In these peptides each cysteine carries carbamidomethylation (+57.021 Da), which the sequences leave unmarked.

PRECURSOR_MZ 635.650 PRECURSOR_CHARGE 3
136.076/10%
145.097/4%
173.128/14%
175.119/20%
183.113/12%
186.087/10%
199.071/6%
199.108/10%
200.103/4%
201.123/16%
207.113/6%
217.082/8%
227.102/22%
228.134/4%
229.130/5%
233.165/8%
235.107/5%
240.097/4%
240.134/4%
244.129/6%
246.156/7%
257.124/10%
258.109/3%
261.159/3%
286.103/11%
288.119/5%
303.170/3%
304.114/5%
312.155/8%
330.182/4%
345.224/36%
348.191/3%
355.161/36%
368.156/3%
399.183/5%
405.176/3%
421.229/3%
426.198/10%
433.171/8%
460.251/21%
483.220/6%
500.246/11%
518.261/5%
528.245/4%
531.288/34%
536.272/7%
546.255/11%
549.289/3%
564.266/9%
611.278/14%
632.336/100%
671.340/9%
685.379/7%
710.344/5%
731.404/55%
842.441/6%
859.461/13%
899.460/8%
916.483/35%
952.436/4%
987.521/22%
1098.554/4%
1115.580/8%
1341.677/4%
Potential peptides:
1. LSESFPEQAGQVTADVAR - 99%
PTMs: none; Explained intensity: 87%; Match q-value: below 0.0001; From protein: Dihydropteridine reductase (A0A8C4FEM5); Residues: 50-67; Observed mass: 1903.928 Da; Residues whose order the peaks leave open: L1-S2, E3-F5, P6-E7
Assignments:
175.119: y1
246.156: y2
345.224: y3
460.251: y4
531.288: y5
632.336: y6
731.404: y7
859.461: y8
916.483: y9
987.521: y10
1115.580: y11
1341.677: y13
671.340: y13 2+
201.123: b2
564.266: b5
229.130: y2-NH3
842.441: y8-NH3
421.229: y8-H2O 2+
899.460: y9-NH3
1098.554: y11-NH3
549.289: y11-H2O 2+
183.113: b2-H2O
312.155: b3-H2O
399.183: b4-H2O
546.255: b5-H2O
173.128: a2
536.272: a5
186.087: internal-GQ
199.071: internal-SE-H2O
199.108: internal-PE-CO
200.103: internal-QA
207.113: internal-SF-CO
217.082: internal-SE
227.102: internal-PE
228.134: internal-QV
235.107: internal-SF
240.097: internal-EQ-H2O
257.124: internal-QAG
258.109: internal-EQ
286.103: internal-SES-H2O
288.119: internal-TAD
304.114: internal-SES
355.161: internal-PEQ
426.198: internal-PEQA
483.220: internal-PEQAG
611.278: internal-PEQAGQ

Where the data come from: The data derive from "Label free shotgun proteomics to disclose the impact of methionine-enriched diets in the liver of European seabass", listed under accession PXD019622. The sample was taken from Dicentrarchus labrax. Recorded for this sample: material: liver; time: 85 days of feeding. The peptides come from proteins digested with trypsin. For these measurements the instrument was Q Exactive.